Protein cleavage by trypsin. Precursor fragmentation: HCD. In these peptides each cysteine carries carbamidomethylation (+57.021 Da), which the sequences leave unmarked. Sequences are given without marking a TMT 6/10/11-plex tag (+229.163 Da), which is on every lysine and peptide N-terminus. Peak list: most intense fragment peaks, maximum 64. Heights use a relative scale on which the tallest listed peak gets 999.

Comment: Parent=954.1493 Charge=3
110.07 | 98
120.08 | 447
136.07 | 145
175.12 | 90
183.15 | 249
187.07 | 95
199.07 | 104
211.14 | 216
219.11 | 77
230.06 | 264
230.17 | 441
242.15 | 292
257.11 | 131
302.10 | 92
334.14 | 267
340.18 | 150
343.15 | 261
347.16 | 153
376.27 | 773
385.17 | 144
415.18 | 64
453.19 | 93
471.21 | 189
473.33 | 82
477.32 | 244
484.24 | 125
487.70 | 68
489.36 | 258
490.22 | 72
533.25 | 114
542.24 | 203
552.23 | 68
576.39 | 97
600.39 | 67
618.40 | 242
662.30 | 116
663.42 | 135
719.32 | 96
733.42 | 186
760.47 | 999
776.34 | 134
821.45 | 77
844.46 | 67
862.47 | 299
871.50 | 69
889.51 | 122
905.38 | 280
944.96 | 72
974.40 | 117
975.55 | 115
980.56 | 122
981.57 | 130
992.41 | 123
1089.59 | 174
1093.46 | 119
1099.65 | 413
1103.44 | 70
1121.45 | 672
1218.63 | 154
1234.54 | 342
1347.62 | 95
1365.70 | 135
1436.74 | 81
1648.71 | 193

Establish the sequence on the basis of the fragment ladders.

A neutral mass of 2859.426 Da follows from the precursor at m/z 954.1493 with charge 3+.

y fragments, read from the C-terminus, starting with one water and one proton (19.018):
y1 376.27: +357.25 = K(+229.16)
y2 477.32: +101.05 = T
y3 576.39: +99.07 = V
y4 663.42: +87.03 = S
y5 760.47: +97.05 = P
y6 889.51: +129.04 = E
y8 1099.65: +210.14 = a gap (could be L/I + P, in either order)
Step from the final y ion to the whole peptide (MH+): 1760.78 = a gap, not read here

Starting from a proton (1.007), the b series reads from the N-terminus:
b? 533.25: +532.24 = a gap, not read here
b? 662.30: +129.05 = E
b? 719.32: +57.02 = G
b? 776.34: +57.02 = G
b? 905.38: +129.04 = E
b? 992.41: +87.03 = S
b? 1121.45: +129.04 = E
b? 1234.54: +113.09 = L/I
b? 1347.62: +113.08 = L/I
b? 1648.71: +301.09 = a gap (could be D + W, in either order)

Between the cleavages of b 1648.71 and y 1099.65, by the precursor mass: 113.08 = L/I

Partial sequence: <gap 532.24>EGGESELL<gap 301.09>L<gap 210.14>EPSVTK. L is written for L/I.

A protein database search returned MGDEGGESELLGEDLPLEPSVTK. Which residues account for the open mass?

[TMT6plex]-MGD weighs 532.252, for the gap of 532.24.
GED weighs 301.091, for the gap of 301.09.
PL weighs 210.137, for the gap of 210.14.
Its calculated mass is 2859.447 Da, and the precursor gives 2859.426.

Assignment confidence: confident, 99%
Peak labels: y1 (376.27), y2 (477.32), y3 (576.39), y4 (663.42), y5 (760.47), y6 (889.51), y8 (1099.65), b3 (533.25), b4 (662.30), b5 (719.32), b6 (776.34), b7 (905.38), b8 (992.41), b9 (1121.45), b10 (1234.54), b11 (1347.62), b14 (1648.71), y6-H2O (871.50), b8-H2O (974.40), b9-H2O (1103.44), a9 (1093.46), int LP-CO (183.15), int EG (187.07), int LP (211.14), int GDE (302.10), int PLE (340.18), int LGED (415.18), tag ion (230.17)